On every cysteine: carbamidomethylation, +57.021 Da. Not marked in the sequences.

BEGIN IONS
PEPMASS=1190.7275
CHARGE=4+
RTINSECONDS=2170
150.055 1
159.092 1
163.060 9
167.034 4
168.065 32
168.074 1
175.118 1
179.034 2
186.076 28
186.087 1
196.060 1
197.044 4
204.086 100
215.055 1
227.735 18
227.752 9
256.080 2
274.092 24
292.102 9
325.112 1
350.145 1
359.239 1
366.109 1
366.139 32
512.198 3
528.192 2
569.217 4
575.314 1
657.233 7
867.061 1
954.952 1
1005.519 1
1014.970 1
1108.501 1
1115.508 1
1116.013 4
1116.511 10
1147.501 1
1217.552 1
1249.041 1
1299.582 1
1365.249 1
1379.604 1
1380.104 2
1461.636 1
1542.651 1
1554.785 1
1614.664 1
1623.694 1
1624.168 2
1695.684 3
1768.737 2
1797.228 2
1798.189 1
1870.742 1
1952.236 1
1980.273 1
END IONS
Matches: no reliable match

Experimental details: Proteins were digested with trypsin. Acquired with HCD fragmentation.